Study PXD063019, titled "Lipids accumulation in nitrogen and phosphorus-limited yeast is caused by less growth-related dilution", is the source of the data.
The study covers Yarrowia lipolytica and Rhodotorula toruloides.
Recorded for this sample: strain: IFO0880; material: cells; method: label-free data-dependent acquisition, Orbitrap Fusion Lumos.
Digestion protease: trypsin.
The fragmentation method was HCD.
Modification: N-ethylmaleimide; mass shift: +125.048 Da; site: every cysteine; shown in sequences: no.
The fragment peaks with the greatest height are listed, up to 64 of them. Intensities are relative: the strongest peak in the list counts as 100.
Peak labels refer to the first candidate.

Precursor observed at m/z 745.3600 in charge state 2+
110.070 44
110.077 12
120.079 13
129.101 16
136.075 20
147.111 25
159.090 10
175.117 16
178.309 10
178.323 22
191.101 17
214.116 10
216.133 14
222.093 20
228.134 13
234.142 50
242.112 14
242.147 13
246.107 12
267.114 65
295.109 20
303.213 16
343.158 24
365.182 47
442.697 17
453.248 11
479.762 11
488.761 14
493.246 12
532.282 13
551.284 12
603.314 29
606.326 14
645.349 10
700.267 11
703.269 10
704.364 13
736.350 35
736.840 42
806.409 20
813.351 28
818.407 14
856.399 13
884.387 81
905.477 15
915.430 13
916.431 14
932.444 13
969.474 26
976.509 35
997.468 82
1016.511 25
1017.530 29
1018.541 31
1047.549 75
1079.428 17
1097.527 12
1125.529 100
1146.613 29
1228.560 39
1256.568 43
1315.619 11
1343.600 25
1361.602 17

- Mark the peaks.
  147.111 = y1 +K, 234.142 = y2 +S, 365.182 = y3 +M, 493.246 = y4 +Q, 606.326 = y5 +L, 976.509 = y9, 488.761 = y9 2+, 700.267 = b5, 813.351 = b6 +L, 884.387 = b7 +A, 442.697 = b7 2+, 997.468 = b8 +L, 1125.529 = b9 +Q, 1256.568 = b10 +M, 1343.600 = b11 +S, 129.101 = y1-H2O, 216.133 = y2-H2O, 969.474 = a8, 1097.527 = a9, 736.350 = parent-H2O 2+, 736.840 = parent-NH3 2+, 242.147 = internal LQ

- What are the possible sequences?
  RECEGLALQMSK
Match confidence: 99%
Next best: -

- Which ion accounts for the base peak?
  The peak at m/z 1125.529 is assigned to b9, which represents the first 9 residues (RECEGLALQ), charge 1+.

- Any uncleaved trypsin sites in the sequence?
  The number of missed sites is 1: after R1.

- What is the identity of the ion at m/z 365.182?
  Ion: y3. m/z: 365.182. Corresponds to the last 3 residues (MSK), charge 1+.

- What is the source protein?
  ATP-dependent RNA helicase dob1 (Rt10032_c12g4806, A0A511KK88, Rhodotorula toruloides), residues 429 to 440; number of other genes with the same peptide: 3.